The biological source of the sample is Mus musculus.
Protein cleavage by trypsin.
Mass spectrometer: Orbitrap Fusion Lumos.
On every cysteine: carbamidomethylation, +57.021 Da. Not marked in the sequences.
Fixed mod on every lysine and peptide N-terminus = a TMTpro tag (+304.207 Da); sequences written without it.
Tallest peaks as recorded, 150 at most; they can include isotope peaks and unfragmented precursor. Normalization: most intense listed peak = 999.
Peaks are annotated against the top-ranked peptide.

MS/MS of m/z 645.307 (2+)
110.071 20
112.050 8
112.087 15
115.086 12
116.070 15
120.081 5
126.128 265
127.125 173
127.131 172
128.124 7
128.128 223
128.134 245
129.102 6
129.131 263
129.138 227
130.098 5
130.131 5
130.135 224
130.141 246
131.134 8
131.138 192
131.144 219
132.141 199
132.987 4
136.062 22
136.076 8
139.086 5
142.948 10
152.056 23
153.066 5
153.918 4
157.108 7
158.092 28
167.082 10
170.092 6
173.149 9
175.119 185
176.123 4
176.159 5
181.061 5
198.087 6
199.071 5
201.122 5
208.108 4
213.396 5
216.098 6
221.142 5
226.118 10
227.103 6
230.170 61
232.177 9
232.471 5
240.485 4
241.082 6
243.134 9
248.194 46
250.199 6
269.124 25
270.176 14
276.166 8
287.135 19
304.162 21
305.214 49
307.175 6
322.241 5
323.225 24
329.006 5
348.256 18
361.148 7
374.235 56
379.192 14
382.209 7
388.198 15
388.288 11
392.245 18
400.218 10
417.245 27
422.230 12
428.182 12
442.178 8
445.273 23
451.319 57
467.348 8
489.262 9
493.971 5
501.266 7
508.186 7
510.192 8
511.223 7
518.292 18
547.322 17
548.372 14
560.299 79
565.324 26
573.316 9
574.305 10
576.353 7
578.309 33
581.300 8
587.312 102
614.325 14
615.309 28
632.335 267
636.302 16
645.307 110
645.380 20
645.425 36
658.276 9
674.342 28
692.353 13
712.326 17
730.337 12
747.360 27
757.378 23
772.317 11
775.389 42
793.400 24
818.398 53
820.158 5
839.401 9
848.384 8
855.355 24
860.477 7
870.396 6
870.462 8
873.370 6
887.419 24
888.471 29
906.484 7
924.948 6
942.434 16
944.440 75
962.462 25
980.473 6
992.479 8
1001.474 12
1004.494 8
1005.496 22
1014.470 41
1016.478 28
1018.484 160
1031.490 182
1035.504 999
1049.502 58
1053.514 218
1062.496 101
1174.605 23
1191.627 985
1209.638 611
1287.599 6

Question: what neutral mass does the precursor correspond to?
Neutral mass = 2 × (m/z − 1.00728) = 1288.599 Da.

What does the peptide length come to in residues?
8 residues.

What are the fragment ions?
y_5 (632.335) | reporter (126.128) | reporter (129.131) | reporter (130.141) | reporter (128.134) | reporter (129.138) | reporter (130.135) | reporter (128.128) | reporter (131.144) | reporter (132.141) | reporter (131.138) | y_1 (175.119) | reporter (127.125) | reporter (127.131) | p 2+ (645.307) | b_3-H3PO4 (560.299) | y_7 (818.398) | intact tag (305.214) | b_5-H3PO4 (775.389) | b_6-H3PO4 (888.471) | b_4-H3PO4 (674.342) | y_1-NH3 (158.092) | y_5-NH3 (615.309) | y_6 (747.360) | y_3 (417.245) | b_5-H2O (855.355) | b_2-H3PO4 (445.273) | y_2 (304.162) | y_2-NH3 (287.135) | y_4 (518.292) | p-H2O 2+ (636.302) | Imm-R-NH3 (112.087) | y_5-H2O (614.325) | y_6-NH3 (730.337) | b_4 (772.317) | y_3-NH3 (400.218) | b_3 (658.276) | reporter (131.134) | reporter (128.124) | y_4-NH3 (501.266) | y_1-H2O (157.108) | b_5 (873.370) | reporter (130.131) | y_1 iso1 (176.123)

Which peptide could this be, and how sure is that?
#1 S[Phospho]ADNTLER (99%)

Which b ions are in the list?
b3, b4 and b5.

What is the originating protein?
Membrane-associated guanylate kinase, WW and PDZ domain-containing protein 1 (Magi1, Q6RHR9), residues 1341 to 1348.